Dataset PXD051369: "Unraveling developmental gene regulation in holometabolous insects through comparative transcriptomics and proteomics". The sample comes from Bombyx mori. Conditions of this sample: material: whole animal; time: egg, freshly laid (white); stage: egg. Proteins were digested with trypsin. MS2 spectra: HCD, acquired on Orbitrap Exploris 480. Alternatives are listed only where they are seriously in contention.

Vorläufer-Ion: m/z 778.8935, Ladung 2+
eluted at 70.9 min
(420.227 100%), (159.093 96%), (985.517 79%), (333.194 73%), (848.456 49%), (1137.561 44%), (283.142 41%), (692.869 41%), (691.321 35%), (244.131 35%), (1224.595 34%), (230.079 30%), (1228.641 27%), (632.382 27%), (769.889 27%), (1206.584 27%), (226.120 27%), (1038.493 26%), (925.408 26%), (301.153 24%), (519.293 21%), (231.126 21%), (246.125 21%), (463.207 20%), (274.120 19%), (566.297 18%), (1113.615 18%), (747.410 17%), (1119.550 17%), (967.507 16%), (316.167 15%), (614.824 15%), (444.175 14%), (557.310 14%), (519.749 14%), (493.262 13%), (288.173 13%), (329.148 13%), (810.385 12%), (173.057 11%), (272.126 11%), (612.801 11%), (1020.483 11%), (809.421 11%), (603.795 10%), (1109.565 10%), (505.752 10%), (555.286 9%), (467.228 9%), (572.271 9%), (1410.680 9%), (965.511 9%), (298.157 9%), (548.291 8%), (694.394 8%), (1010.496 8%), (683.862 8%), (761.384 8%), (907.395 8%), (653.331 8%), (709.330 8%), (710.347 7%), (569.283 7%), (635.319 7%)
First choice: GDGVDKHTDLVSWK
Assignment confidence: 0.99
Other candidates: -
Theoretical neutral mass: 1555.7631 Da
Precursor mass error: +6.0 ppm
Share of listed intensity explained: 85%
Source protein: Low molecular mass lipoprotein PBMHP-12 (P09335)
Position in protein: 140-153
Protein's organism: Bombyx mori
Measured neutral mass: 1555.772 Da
Peptide ends: one end was not made by the enzyme
Residues whose order the peaks leave open: G1-D2
Fragment ions:
333.194 y2
420.227 y3
519.293 y4
632.382 y5
747.410 y6
848.456 y7
985.517 y8
493.262 y8++
1113.615 y9
557.310 y9++
1228.641 y10
614.824 y10++
692.869 y12++
173.057 b2
230.079 b3
329.148 b4
444.175 b5
572.271 b6
709.330 b7
810.385 b8
925.408 b9
463.207 b9++
1038.493 b10
519.749 b10++
1137.561 b11
569.283 b11++
1224.595 b12
612.801 b12++
1410.680 b13
316.167 y2-NH3
967.507 y8-H2O
683.862 y12-H2O++
691.321 b7-H2O
907.395 b9-H2O
1020.483 b10-H2O
1119.550 b11-H2O
1206.584 b12-H2O
603.795 b12-H2O++
301.153 a4
1010.496 a10
1109.565 a11
769.889 precursor-H2O++
244.131 DK internal
246.125 SW-CO internal
272.126 DGV internal
274.120 SW internal
467.228 HTDL internal
159.093 Imm-W